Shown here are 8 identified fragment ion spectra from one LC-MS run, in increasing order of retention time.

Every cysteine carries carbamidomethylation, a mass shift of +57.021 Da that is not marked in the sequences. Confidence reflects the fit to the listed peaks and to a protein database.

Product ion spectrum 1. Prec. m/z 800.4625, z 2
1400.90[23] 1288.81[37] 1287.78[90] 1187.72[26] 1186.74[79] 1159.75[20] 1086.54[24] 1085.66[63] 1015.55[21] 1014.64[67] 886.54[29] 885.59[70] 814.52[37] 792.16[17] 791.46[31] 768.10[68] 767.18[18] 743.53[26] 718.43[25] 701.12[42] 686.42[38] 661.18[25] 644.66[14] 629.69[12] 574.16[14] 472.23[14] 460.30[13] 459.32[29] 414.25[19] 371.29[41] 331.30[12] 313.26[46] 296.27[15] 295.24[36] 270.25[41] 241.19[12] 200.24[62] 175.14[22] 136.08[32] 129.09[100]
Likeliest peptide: AKLTTAEAANGIGVRK
Est. probability: 99%
Chemical formula: C68H122N22O22
Share of listed intensity explained: 69%
Bonds covered: 9 of 15
Matched peaks: 459.32 [y4]; 743.53 [y7 +NGI]; 814.52 [y8 +A]; 885.59 [y9 +A]; 1014.64 [y10 +E]; 1085.66 [y11 +A]; 1186.74 [y12 +T]; 1287.78 [y13 +T]; 644.66 [y13(2+)]; 1400.90 [y14 +L]; 701.12 [y14(2+)]; 200.24 [b2 +AK]; 313.26 [b3 +L]; 414.25 [b4 +T]; 129.09 [y1-H2O]; 295.24 [b3-H2O]; 791.46 [precursor-H2O(2+)]; 886.54 [y9+i]; 1015.55 [y10+i]; 1086.54 [y11+i]; 1187.72 [y12+i]; 1288.81 [y13+i]

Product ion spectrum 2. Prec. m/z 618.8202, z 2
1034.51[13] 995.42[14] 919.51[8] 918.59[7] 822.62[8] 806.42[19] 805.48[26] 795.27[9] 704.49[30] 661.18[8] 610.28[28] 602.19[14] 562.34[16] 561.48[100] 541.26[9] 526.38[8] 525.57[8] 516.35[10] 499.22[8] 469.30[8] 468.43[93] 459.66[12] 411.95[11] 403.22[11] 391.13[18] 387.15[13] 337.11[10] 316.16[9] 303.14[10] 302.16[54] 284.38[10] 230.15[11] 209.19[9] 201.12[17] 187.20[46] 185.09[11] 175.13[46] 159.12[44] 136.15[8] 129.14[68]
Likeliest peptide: DADLTYNLRR
Est. probability: 99%
Chemical formula: C52H85N17O18
Share of listed intensity explained: 58%
Bonds covered: 6 of 9
Matched peaks: 175.13 [y1 +R]; 822.62 [y6]; 411.95 [y6(2+)]; 468.43 [y7(2+) +L]; 561.48 [y9(2+) +AD]; 187.20 [b2 +DA]; 302.16 [b3 +D]; 516.35 [b5 +LT]; 704.49 [y5-NH3]; 805.48 [y6-NH3]; 918.59 [y7-NH3]; 661.18 [b6-H2O]; 159.12 [a2]; 387.15 [a4]; 136.15 [imm. Y]

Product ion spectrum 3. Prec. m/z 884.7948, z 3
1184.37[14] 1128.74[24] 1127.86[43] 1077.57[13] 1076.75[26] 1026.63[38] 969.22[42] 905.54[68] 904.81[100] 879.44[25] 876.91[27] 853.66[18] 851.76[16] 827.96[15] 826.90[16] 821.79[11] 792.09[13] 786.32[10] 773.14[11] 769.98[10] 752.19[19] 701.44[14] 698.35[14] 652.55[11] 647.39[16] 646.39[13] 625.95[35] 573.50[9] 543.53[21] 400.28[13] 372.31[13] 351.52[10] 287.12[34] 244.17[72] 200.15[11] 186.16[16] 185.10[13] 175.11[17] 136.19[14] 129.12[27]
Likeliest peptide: TANITTDKPQGAGAAGLPTADELRQR
Est. probability: 90%
Chemical formula: C110H186N36O40
Share of listed intensity explained: 31%
Bonds covered: 9 of 25
Matched peaks: 175.11 [y1 +R]; 701.44 [y5]; 351.52 [y5(2+)]; 543.53 [y9(2+)]; 792.09 [y16(2+)]; 904.81 [y18(2+) +PQ]; 646.39 [y19(3+) +K]; 1076.75 [y21(2+) +TD]; 287.12 [b3 +TAN]; 400.28 [b4 +I]; 826.90 [b25(3+)]; 372.31 [a4]

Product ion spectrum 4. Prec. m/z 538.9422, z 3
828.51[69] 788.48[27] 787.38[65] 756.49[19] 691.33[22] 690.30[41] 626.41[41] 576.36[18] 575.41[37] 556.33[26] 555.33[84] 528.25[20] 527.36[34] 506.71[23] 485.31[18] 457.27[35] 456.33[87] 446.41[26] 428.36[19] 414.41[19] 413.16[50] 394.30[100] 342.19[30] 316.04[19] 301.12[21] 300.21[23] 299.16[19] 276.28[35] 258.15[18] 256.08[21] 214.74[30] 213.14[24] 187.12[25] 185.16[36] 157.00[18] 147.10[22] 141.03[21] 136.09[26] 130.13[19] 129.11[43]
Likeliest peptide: RWIVASDPDEAVEK
Est. probability: 99%
Chemical formula: C71H111N19O24
Share of listed intensity explained: 61%
Bonds covered: 9 of 13
Matched peaks: 147.10 [y1 +K]; 276.28 [y2 +E]; 446.41 [y4 +AV]; 575.41 [y5 +E]; 690.30 [y6 +D]; 787.38 [y7 +P]; 394.30 [y7(2+)]; 456.33 [b3 +RWI]; 555.33 [b4 +V]; 626.41 [b5 +A]; 828.51 [b7 +SD]; 258.15 [y2-H2O]; 129.11 [a1 or y1-H2O]; 428.36 [a3 or y4-H2O]; 457.27 [b3+i]; 556.33 [b4+i]; 576.36 [y5+i]; 691.33 [y6+i]; 788.48 [y7+i]

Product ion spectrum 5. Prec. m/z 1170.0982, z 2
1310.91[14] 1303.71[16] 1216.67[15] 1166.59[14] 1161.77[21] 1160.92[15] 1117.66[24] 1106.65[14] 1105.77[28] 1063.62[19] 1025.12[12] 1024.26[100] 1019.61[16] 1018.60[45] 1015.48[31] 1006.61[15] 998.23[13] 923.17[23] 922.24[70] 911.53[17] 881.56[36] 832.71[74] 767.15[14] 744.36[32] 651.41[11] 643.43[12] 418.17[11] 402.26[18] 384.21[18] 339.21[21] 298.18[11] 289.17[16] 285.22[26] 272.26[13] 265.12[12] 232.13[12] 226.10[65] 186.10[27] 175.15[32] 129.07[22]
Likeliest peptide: EYPQLGANYSVVHHTQLLNR
Est. probability: 99%
Chemical formula: C104H159N31O31
Share of listed intensity explained: 45%
Bonds covered: 13 of 19
Matched peaks: 175.15 [y1 +R]; 289.17 [y2 +N]; 402.26 [y3 +L]; 643.43 [y5 +QL]; 744.36 [y6 +T]; 881.56 [y7 +H]; 1018.60 [y8 +H]; 1117.66 [y9 +V]; 1216.67 [y10 +V]; 1303.71 [y11 +S]; 911.53 [y16(2+)]; 1024.26 [y18(2+) +PQ]; 1105.77 [y19(2+) +Y]; 384.21 [y3-H2O]; 265.12 [a2]; 1160.92 [precursor-H2O(2+)]; 1019.61 [y8+i]

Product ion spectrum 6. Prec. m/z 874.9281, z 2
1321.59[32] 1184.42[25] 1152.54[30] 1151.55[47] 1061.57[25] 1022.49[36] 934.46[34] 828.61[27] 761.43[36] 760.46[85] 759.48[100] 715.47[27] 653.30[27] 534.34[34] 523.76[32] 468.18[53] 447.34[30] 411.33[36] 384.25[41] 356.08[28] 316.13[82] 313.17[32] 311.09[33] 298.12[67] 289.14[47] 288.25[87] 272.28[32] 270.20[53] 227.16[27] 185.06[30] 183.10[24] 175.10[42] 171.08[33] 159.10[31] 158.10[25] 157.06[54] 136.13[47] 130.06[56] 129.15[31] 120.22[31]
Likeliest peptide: EWLGLEFDPQSASAAK
Est. probability: 90%
Chemical formula: C79H117N19O26
Share of listed intensity explained: 35%
Bonds covered: 4 of 15
Matched peaks: 447.34 [y5]; 534.34 [y6 +S]; 759.48 [y8 +PQ]; 316.13 [b2 +EW]; 129.15 [y1-H2O]; 298.12 [b2-H2O]; 411.33 [b3-H2O]; 468.18 [b4-H2O]; 288.25 [a2]; 120.22 [imm. F]; 159.10 [imm. W]

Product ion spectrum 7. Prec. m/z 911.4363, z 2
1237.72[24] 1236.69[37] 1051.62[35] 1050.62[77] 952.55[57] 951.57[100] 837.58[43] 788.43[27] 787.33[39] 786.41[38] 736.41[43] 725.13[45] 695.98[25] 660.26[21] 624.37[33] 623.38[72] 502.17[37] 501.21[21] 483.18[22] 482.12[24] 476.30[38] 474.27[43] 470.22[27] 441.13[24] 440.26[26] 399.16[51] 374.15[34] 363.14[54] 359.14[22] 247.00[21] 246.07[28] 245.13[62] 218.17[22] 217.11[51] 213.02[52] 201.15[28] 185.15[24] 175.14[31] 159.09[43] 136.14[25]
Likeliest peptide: DEEPDWVNTIFLSTR
Est. probability: 99%
Chemical formula: C81H120N20O28
Share of listed intensity explained: 58%
Bonds covered: 11 of 14
Matched peaks: 175.14 [y1 +R]; 363.14 [y3 +ST]; 476.30 [y4 +L]; 623.38 [y5 +F]; 736.41 [y6 +I]; 837.58 [y7 +T]; 951.57 [y8 +N]; 1050.62 [y9 +V]; 1236.69 [y10 +W]; 725.13 [y12(2+) +PD]; 245.13 [b2 +DE]; 374.15 [b3 +E]; 217.11 [a2]; 159.09 [imm. W]; 624.37 [y5+i]; 952.55 [y8+i]; 1051.62 [y9+i]; 1237.72 [y10+i]

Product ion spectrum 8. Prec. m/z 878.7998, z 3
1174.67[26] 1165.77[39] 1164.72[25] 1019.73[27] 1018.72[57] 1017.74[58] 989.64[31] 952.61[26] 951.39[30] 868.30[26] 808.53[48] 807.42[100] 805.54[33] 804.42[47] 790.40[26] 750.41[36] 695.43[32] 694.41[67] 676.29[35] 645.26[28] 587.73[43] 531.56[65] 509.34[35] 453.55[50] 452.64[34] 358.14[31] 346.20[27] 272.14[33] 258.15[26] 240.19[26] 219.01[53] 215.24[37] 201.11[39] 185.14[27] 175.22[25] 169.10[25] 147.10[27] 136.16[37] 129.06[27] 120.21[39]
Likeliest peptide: RPLVLDIPLFVSDMSFGALSEEAK
Est. probability: 90%
Chemical formula: C120H192N28O36S
Share of listed intensity explained: 42%
Bonds covered: 8 of 23
Matched peaks: 147.10 [y1 +K]; 676.29 [y6]; 804.42 [y8 +GA]; 951.39 [y9 +F]; 694.41 [b6]; 807.42 [b7 +I]; 1017.74 [b9 +PL]; 509.34 [b9(2+)]; 1164.72 [b10 +F]; 201.11 [y2-NH3]; 175.22 [b3-H2O(2+)]; 129.06 [a1 or y1-H2O]; 120.21 [imm. F]; 695.43 [b6+i]; 808.53 [b7+i]

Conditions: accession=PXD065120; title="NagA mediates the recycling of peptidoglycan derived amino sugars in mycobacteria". The sample was taken from Mycolicibacterium smegmatis. Experimental condition: material: whole cells; medium: Middlebrook 7H9; time: mid-exponential phase (OD600 0.8); genotype: wild type. Digestion protease: trypsin. MS/MS acquired on Orbitrap Fusion. Fragment masses are of low resolution, good to about 0.5 m/z.